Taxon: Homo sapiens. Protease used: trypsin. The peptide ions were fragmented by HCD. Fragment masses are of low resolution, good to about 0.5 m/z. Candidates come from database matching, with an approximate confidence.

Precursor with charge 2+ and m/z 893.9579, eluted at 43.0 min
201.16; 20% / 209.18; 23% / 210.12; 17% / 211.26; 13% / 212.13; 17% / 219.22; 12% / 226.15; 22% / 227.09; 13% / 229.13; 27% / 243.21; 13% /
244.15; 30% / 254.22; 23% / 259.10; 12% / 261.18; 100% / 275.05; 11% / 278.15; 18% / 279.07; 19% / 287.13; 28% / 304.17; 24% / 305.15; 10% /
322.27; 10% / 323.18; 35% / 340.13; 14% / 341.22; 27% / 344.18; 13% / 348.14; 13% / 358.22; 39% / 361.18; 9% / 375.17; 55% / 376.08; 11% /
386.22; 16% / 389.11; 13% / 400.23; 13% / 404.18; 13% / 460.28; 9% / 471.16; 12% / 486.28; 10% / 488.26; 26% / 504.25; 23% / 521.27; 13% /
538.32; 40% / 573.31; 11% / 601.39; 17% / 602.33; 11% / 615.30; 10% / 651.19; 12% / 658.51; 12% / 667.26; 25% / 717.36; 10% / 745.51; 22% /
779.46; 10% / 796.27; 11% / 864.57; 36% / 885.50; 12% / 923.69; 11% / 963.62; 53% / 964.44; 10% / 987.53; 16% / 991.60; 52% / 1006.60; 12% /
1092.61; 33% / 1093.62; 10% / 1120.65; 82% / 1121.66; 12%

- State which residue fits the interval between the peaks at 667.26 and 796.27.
  The gap equals 129.01 and corresponds to glutamate (E), which has a residue mass of 129.04.

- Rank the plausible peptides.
  FRLALGSFVEEYNNK [99%]

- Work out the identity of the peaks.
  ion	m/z
y2	261.18
b10	1120.65
y3	375.17
b9	991.60
y4	538.32
y3-17	358.22
y2-17	244.15
b2-17	287.13
b4	488.26
y5	667.26
b2	304.17
b7	745.51
b5	601.39
b3-17	400.23
y4-17	521.27
y2-18	243.21
b6	658.51
b10 iso1	1121.66
y6	796.27
y3 iso1	376.08
a5	573.31
a4	460.28

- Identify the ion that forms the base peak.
  The signal at m/z 261.18 is annotated y2: the last 2 residues (NK), charge 1+.